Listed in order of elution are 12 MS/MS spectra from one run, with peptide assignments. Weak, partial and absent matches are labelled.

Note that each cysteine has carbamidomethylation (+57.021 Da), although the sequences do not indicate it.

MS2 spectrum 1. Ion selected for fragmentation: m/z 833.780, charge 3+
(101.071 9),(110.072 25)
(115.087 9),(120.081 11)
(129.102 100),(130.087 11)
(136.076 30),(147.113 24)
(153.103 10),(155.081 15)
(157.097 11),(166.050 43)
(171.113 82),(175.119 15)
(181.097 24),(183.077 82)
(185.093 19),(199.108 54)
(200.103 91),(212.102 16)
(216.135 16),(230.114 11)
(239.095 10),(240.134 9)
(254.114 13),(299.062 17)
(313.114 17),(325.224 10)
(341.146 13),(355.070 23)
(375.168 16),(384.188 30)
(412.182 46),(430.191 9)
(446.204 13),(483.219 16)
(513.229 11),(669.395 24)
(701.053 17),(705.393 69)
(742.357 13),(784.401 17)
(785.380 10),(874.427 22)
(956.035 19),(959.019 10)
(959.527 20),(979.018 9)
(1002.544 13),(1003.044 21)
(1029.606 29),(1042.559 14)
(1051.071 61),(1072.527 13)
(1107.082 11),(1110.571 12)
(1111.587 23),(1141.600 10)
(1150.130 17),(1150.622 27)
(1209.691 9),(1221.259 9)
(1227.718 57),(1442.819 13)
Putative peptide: AQPTPSSSATQSKPTPVKPNYALK at M+1
Estimated confidence: 90%
Other possibilities: -
Theoretical neutral mass: 2497.3177 Da | Matched intensity: 52% | Species: Homo sapiens
What each peak is:
imm Q 101.07
y1-H2O 129.10
y1-NH3 130.09
imm Y 136.08
y1 147.11
b2-NH3 183.08
b2 200.10
PVK internal 325.22
PNY internal 375.17
PSSSA internal 430.19
PNYA internal 446.20
y12-H2O++ 669.40
y6 705.39
y18++ 959.02
y18++ isotope 959.53
y19++ 1002.54
y19++ isotope 1003.04
y9 1029.61
y20-NH3++ 1042.56
y20++ 1051.07
y22-NH3++ 1141.60
y22++ 1150.13
y22++ isotope 1150.62
y11-H2O 1209.69
y11 1227.72
y13 1442.82

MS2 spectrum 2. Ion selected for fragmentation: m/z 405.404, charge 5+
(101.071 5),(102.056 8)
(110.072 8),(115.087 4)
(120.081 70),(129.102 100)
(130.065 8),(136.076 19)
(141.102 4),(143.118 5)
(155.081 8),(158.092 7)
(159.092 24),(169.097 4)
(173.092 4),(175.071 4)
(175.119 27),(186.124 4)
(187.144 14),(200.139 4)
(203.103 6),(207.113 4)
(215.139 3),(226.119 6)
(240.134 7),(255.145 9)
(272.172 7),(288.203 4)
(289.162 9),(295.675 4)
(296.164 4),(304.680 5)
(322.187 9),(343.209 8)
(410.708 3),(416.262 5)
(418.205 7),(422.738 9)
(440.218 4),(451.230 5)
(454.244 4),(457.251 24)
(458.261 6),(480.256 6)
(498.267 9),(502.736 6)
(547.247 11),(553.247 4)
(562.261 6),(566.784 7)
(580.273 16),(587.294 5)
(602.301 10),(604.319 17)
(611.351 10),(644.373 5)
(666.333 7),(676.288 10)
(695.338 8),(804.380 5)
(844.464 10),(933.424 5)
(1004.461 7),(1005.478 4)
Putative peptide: VGKDSFWAKAEKEEENR
Estimated confidence: 99%
Other possibilities: -
Theoretical neutral mass: 2021.9807 Da | Matched intensity: 54% | Species: Homo sapiens
What each peak is:
imm E 102.06
imm F 120.08
a2 129.10
y1-NH3 158.09
imm W 159.09
y1 175.12
GK internal 186.12
AK internal 200.14
y2 289.16
b7++ 410.71
y3 418.21
y8++ 502.74
y4 547.25
y9++ 566.78
y14+++ 580.27
y10++ 602.30
y5 676.29
y11++ 695.34
y6 804.38
y7 933.42
y8 1004.46

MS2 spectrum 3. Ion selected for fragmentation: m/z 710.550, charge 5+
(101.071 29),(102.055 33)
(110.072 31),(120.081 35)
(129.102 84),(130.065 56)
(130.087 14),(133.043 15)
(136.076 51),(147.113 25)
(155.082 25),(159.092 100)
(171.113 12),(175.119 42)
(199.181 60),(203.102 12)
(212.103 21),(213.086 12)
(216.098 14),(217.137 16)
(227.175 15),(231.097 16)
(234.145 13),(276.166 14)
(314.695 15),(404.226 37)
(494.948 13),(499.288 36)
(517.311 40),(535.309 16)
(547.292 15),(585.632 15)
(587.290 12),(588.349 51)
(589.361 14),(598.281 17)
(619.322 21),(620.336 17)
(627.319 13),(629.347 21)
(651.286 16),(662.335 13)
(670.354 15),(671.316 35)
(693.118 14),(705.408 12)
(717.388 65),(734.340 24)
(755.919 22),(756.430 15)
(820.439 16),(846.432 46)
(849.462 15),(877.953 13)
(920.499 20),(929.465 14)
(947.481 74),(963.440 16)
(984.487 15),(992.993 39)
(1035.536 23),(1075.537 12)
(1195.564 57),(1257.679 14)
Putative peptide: RKKEIEESKEPGVEDTEWSNTQTEEAIQTR at M+1
Estimated confidence: 90%
Other possibilities: -
Theoretical neutral mass: 3546.7074 Da | Matched intensity: 50% | Species: Homo sapiens
What each peak is:
imm Q 101.07
imm E 102.06
PG internal 155.08
imm W 159.09
y1 175.12
TE-CO internal 203.10
TE-H2O internal 213.09
NT internal 216.10
TE internal 231.10
y2 276.17
y3 404.23
y4 517.31
b14+++ 547.29
b15+++ 585.63
y5 588.35
b16+++ 619.32
b10-H2O++ 620.34
b10++ 629.35
b17+++ 662.34
y6 717.39
b13++ 755.92
b14++ 820.44
y7 846.43
b15++ 877.95
y8-H2O 929.47
y8 947.48
b17-NH3++ 984.49
b17++ 992.99
y9 1075.54
b10 1257.68

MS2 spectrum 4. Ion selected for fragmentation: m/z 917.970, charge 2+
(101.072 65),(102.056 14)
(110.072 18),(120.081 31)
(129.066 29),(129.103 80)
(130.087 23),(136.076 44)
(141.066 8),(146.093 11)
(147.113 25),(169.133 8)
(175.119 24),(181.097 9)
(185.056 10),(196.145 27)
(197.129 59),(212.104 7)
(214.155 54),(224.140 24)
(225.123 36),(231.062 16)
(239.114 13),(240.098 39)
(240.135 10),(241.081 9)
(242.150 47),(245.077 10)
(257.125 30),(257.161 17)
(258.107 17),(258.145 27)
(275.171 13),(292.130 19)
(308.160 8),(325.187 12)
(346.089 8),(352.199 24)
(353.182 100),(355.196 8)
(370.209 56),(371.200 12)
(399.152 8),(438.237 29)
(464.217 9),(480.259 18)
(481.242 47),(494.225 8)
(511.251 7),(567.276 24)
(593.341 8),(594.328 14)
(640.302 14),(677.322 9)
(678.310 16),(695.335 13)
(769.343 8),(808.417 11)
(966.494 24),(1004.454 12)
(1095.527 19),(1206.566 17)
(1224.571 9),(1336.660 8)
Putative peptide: QLQQLQEGTLQEYQK at M+1
Estimated confidence: 90%
Other possibilities: -
Theoretical neutral mass: 1832.9268 Da | Matched intensity: 71% | Species: Homo sapiens
What each peak is:
a1 101.07
imm E 102.06
y1-H2O 129.10
y1-NH3 130.09
imm Y 136.08
y1 147.11
a2 214.16
b2-H2O 224.14
b2-NH3 225.12
QE-H2O internal 240.10
b2 242.15
QQ internal 257.13
y2-H2O 257.16
QE internal 258.11
y2-NH3 258.15
y2 275.17
YQ internal 292.13
b3-H2O 352.20
b3-NH3 353.18
b3 370.21
y3 438.24
b4-H2O 480.26
b4-NH3 481.24
y4 567.28
b5-H2O 593.34
b5-NH3 594.33
y5-H2O 677.32
y5-NH3 678.31
y5 695.34
y6 808.42
y8 966.49
y9 1095.53
y10-NH3 1206.57
y11 1336.66

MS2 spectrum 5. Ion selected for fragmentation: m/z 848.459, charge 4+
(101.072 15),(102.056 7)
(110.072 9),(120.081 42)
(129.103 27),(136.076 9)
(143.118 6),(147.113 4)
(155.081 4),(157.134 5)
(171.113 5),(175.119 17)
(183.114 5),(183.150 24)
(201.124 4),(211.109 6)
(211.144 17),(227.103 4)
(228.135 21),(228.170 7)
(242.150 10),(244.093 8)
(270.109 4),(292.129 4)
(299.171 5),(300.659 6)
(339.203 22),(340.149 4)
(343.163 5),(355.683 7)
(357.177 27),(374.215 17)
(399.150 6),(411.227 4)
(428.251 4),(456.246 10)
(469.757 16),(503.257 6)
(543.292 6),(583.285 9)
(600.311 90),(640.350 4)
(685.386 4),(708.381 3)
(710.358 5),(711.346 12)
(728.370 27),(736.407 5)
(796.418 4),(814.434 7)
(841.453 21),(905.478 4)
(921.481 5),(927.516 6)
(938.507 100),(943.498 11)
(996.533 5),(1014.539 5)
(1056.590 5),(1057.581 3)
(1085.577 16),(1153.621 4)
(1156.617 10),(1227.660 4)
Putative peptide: INEVKTEISVESKHQTLQGLAFPLQPEAQR
Estimated confidence: 99%
Other possibilities: -
Theoretical neutral mass: 3389.7943 Da | Matched intensity: 86% | Species: Homo sapiens
What each peak is:
imm Q 101.07
imm E 102.06
imm H 110.07
imm F 120.08
GL-CO internal 143.12
GL internal 171.11
y1 175.12
IS-H2O internal 183.11
PL-CO internal 183.15
IS internal 201.12
b2-NH3 211.11
PL internal 211.14
PE internal 227.10
b2 228.14
VK internal 228.17
LQ internal 242.15
NE internal 244.09
LQG internal 299.17
y5++ 300.66
PLQ internal 339.20
b3-NH3 340.15
NEV internal 343.16
y6-H2O++ 355.68
b3 357.18
y3 374.22
a4 428.25
b4 456.25
y8++ 469.76
y4 503.26
y9++ 543.29
y5-NH3 583.29
y5 600.31
b6 685.39
y6-H2O 710.36
y6-NH3 711.35
y6 728.37
b7-H2O 796.42
b7 814.43
y7 841.45
y8-NH3 921.48
b8 927.52
y8 938.51
b9-H2O 996.53
b9 1014.54
y9 1085.58
b21++ 1153.62
y10 1156.62

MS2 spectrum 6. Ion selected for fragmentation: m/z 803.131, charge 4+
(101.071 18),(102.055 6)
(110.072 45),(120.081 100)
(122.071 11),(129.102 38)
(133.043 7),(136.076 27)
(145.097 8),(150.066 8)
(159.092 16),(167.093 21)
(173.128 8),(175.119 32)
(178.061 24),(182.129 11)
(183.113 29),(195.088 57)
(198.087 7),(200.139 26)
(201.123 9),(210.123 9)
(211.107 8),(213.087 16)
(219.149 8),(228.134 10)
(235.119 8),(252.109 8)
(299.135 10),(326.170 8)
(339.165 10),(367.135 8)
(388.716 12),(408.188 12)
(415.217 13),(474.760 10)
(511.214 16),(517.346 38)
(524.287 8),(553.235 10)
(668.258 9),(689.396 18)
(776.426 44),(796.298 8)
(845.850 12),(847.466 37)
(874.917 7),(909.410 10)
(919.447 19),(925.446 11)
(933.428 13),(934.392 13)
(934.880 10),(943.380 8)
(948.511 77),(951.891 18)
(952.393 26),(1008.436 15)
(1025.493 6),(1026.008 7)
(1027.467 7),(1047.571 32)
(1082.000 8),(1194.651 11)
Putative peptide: GHGDSVDQLCWHPSNPDLFVTASGDKTIR
Estimated confidence: 99%
Other possibilities: -
Theoretical neutral mass: 3208.4996 Da | Matched intensity: 72% | Species: Homo sapiens
What each peak is:
imm Q 101.07
imm H 110.07
imm F 120.08
imm C(cam) 133.04
imm W 159.09
a2 167.09
VT-CO internal 173.13
y1 175.12
VT-H2O internal 183.11
b2 195.09
VT internal 201.12
PD internal 213.09
HP internal 235.12
b3 252.11
PSN internal 299.14
PDL internal 326.17
b4 367.14
y7++ 388.72
y9++ 474.76
PSNPD internal 511.21
y4 517.35
y10++ 524.29
b6 553.24
b7 668.26
y6 689.40
y7 776.43
b15++ 845.85
y8 847.47
b9 909.41
y24+++ 919.45
b17-NH3++ 943.38
y9 948.51
b17++ 951.89
b17++ isotope 952.39
b18++ 1008.44
y10 1047.57
y11 1194.65

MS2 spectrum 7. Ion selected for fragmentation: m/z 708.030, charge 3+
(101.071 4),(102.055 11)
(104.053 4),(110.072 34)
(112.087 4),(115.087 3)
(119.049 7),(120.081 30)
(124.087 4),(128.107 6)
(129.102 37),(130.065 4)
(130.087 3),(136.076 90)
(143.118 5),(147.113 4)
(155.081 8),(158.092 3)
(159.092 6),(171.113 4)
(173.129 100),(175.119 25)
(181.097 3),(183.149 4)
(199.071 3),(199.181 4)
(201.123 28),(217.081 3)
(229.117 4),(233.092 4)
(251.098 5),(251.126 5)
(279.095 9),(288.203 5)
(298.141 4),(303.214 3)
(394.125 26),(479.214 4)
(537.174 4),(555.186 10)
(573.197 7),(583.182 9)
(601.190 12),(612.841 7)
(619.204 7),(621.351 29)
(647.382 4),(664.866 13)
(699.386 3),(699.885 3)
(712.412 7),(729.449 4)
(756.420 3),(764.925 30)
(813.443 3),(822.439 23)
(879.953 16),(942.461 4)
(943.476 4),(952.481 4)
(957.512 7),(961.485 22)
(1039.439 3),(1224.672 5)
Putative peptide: SIYDDISSPGLGSTPLTSRR
Estimated confidence: 90%
Other possibilities: -
Theoretical neutral mass: 2121.0702 Da | Matched intensity: 62% | Species: Homo sapiens
What each peak is:
imm R-NH3 112.09
imm Y 136.08
GL-CO internal 143.12
PG internal 155.08
y1-NH3 158.09
GL internal 171.11
a2 173.13
y1 175.12
b2 201.12
DI internal 229.12
YDD internal 394.13
b4 479.21
y12-NH3++ 612.84
y12++ 621.35
y13++ 664.87
y6-NH3 712.41
y15++ 764.93
y16++ 822.44
y17++ 879.95
y18-H2O++ 952.48
y9-NH3 957.51
y18++ 961.49
y12-NH3 1224.67

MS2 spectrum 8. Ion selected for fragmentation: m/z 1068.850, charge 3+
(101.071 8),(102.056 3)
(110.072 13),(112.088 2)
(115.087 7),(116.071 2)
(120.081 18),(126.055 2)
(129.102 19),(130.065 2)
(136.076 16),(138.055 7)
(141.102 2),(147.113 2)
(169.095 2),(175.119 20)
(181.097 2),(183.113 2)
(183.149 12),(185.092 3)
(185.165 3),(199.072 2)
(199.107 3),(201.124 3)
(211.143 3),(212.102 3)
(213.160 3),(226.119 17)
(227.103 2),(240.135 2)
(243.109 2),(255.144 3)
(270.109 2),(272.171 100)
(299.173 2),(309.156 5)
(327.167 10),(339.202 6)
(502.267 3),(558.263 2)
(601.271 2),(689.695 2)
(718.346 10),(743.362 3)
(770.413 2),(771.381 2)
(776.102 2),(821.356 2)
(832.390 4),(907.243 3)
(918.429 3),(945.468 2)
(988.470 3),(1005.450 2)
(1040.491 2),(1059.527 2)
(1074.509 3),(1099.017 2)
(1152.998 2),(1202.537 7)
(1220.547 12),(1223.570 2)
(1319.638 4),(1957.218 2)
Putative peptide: GSLSTTSHFSSQPQTPIQGTSELNPFSDPR at M+1
Estimated confidence: 90%
Other possibilities: -
Theoretical neutral mass: 3202.5167 Da | Matched intensity: 70% | Species: Homo sapiens
What each peak is:
imm Q 101.07
imm E 102.06
imm H 110.07
imm R-NH3 112.09
imm F 120.08
y1 175.12
TP-H2O internal 181.10
SL-H2O internal 183.11
PI-CO internal 183.15
TP internal 199.11
SL internal 201.12
PI internal 211.14
NP internal 212.10
QP internal 226.12
b3-H2O 240.14
y2-NH3 255.14
y2 272.17
IQG internal 299.17
b4-H2O 327.17
PIQ internal 339.20
y6 718.35
y7 832.39
b9 918.43
y8 945.47
b10 1005.45
y9 1074.51
b12-H2O 1202.54
b12 1220.55
y12 1319.64

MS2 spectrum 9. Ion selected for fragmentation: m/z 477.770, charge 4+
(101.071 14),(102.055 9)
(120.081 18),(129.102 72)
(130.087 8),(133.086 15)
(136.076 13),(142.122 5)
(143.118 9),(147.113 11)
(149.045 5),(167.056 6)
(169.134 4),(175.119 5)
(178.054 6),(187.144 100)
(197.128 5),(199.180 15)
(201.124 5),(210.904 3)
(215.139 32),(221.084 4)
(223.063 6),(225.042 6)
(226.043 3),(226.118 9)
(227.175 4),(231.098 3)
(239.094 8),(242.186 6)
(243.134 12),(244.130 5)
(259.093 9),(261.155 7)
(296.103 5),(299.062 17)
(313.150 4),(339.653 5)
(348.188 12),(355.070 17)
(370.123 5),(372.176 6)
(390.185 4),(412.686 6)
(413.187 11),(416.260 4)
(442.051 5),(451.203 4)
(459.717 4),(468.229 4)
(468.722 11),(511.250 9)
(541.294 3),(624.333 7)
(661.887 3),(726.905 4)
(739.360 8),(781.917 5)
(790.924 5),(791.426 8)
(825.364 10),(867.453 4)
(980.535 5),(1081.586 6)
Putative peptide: TLIEELKTLKDLYSNK
Estimated confidence: 90%
Other possibilities: -
Theoretical neutral mass: 1907.0615 Da | Matched intensity: 53% | Species: Homo sapiens
What each peak is:
imm E 102.06
y1-H2O 129.10
y1-NH3 130.09
imm Y 136.08
y1 147.11
a2 187.14
b2-H2O 197.13
b2 215.14
y2-NH3 244.13
y2 261.16
y3 348.19
IEE internal 372.18
y4 511.25
y9++ 541.29
y5 624.33
y11++ 661.89
y6 739.36
y13-H2O++ 781.92
y13++ 790.92
y13++ isotope 791.43
y7 867.45
y8 980.54
y9 1081.59

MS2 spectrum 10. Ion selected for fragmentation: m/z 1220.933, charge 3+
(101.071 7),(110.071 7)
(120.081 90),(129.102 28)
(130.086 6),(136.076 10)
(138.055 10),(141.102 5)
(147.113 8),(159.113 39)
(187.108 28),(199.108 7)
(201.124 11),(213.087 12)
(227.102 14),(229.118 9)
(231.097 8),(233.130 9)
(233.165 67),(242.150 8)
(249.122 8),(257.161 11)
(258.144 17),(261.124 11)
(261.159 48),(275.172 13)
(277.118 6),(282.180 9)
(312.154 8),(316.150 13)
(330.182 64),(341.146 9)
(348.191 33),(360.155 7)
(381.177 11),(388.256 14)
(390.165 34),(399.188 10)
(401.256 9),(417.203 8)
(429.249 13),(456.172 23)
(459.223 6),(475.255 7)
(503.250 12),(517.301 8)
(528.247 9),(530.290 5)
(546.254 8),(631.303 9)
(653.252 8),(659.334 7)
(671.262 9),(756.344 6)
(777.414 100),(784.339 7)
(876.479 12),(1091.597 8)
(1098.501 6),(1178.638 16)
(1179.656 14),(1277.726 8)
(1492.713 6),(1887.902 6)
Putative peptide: FLSVETPENDSQLSNISCSFQVSSKVPYEIQK
Estimated confidence: 90%
Other possibilities: -
Theoretical neutral mass: 3659.7665 Da | Matched intensity: 82% | Species: Homo sapiens
What each peak is:
imm Q 101.07
imm F 120.08
y1-H2O 129.10
y1-NH3 130.09
imm Y 136.08
y1 147.11
SV-CO internal 159.11
SV internal 187.11
TP internal 199.11
LS internal 201.12
ET-H2O internal 213.09
PE internal 227.10
VE internal 229.12
ET internal 231.10
PY-CO internal 233.13
a2 233.17
QL internal 242.15
y2-H2O 257.16
y2-NH3 258.14
PY internal 261.12
b2 261.16
y2 275.17
SVE internal 316.15
b3-H2O 330.18
PEN internal 341.15
b3 348.19
y3 388.26
PYE internal 390.17
b4-H2O 429.25
PEND internal 456.17
PYEI internal 503.25
y4 517.30
b6-H2O 659.33
PENDSQ internal 671.26
y6 777.41
y7 876.48
y9 1091.60
y10 1178.64
y11 1277.73
y26++ 1492.71

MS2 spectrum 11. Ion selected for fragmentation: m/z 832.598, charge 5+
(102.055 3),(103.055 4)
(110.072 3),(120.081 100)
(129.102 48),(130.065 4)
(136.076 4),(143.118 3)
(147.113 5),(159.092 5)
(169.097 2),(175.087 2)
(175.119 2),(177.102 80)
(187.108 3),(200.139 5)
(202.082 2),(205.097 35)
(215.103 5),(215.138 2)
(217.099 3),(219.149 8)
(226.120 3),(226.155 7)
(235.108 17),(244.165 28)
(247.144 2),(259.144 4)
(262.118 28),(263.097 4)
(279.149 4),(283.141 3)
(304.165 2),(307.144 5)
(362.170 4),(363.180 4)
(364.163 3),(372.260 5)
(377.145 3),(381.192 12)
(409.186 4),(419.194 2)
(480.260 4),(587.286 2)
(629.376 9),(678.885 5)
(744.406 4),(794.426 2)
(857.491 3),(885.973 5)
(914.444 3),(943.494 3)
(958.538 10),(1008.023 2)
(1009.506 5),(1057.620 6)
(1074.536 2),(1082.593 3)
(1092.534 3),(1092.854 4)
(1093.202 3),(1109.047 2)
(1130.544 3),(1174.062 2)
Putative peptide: GFGFVDFNSEEDAKAAKEAMEDGEIDGNKVTLDWAKPK
Estimated confidence: 90%
Other possibilities: -
Theoretical neutral mass: 4157.9528 Da | Matched intensity: 80% | Species: Homo sapiens
What each peak is:
imm E 102.06
imm F 120.08
y1-H2O 129.10
y1 147.11
imm W 159.09
a2 177.10
VD-CO internal 187.11
AK internal 200.14
NS internal 202.08
b2 205.10
VD internal 215.10
TL internal 215.14
FV-CO internal 219.15
y2-H2O 226.16
y2 244.17
FV internal 247.14
b3 262.12
GFV internal 304.17
FVD internal 362.17
y3 372.26
DFN internal 377.15
a4 381.19
b4 409.19
GFVD internal 419.19
y5 629.38
y12++ 678.89
y6 744.41
y7 857.49
y16++ 885.97
y17++ 943.49
y8 958.54
y30+++ 1092.53
y20++ 1109.05
y31+++ 1130.54

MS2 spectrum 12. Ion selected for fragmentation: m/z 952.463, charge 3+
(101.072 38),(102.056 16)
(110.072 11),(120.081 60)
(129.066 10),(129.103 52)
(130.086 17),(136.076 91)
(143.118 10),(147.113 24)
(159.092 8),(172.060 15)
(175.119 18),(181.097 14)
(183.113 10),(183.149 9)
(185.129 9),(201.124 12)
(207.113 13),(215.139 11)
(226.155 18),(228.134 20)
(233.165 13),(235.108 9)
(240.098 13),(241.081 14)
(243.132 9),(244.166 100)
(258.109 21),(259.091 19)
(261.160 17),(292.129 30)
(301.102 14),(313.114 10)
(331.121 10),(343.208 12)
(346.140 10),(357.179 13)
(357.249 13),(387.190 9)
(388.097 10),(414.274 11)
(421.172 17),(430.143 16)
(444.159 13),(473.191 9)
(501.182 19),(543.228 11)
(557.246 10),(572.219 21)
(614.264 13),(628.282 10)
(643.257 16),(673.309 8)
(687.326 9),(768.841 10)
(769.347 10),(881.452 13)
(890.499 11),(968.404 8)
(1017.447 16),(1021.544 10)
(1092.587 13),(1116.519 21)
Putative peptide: N[+0.9840]SQLDKNSEVYQEVQAMFDTLGIPK
Estimated confidence: 70%
Other possibilities: NSQ[+0.9840]LDKNSEVYQEVQAMFDTLGIPK (25%)
Species: Homo sapiens
What each peak is (first sequence):
imm Q 101.07
imm E 102.06
imm F 120.08
y1-H2O 129.10
y1-NH3 130.09
imm Y 136.08
y1 147.11
y2-H2O 226.16
y2 244.17
b3-H2O 313.11
b3 331.12
QLD internal 357.18
y3 357.25
DTLG internal 387.19
y4 414.27
YQE internal 421.17
b6 687.33
b13++ 768.84
b13++ isotope 769.35
y8 890.50
b9 1017.45
y9 1021.54
y10 1092.59
b10 1116.52

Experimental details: Sample organism: Homo sapiens. The study maps proteome changes in primary human peripheral blood mononuclear cells upon inflammatory stimulation and the counter-regulation by dexamethasone. This dataset holds the nuclear protein fraction of inflammation-stimulated cells from three donors, each split into four parts measured in duplicate. Recorded for this sample: material: peripheral blood mononuclear cells; treatment: inflammatory stimulation; extract: nuclear proteins; method: Q Exactive LC-MS/MS. Protease for the digest: trypsin. Precursor fragmentation: HCD.